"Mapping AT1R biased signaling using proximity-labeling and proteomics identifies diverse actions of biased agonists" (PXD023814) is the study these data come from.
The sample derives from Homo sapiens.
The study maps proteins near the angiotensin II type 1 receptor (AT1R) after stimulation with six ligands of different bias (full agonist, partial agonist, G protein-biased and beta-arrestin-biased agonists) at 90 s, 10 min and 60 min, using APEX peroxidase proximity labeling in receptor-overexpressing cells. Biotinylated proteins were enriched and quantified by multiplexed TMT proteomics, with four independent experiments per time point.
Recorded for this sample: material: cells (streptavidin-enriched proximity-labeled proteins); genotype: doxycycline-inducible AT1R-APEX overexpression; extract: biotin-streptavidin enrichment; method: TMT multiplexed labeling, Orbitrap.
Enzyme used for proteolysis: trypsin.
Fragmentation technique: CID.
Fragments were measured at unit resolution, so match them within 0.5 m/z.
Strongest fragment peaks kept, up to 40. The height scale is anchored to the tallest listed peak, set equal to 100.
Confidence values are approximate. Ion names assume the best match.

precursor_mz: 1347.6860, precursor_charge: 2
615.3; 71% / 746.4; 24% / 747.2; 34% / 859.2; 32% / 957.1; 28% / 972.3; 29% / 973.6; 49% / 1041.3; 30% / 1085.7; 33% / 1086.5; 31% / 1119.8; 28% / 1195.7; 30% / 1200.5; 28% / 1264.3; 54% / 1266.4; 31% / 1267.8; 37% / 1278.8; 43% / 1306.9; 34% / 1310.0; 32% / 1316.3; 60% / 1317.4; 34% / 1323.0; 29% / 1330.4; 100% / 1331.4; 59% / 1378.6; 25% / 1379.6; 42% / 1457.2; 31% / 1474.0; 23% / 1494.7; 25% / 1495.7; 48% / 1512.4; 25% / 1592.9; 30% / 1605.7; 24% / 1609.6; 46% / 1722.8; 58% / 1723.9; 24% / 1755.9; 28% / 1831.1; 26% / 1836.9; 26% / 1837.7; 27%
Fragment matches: 747.2 y7, 1264.3 y12, 1379.6 y13, 1494.7 y14, 1609.6 y15, 1722.8 y16, 615.3 b4, 746.4 b5, 859.2 b6, 972.3 b7, 1085.7 b8, 1200.5 b9, 1723.9 y16 iso1
Assignment: [TMT6plex]-QAADMILLDDN[Deamidated]FASIVTGVEEGR
Estimated confidence: fair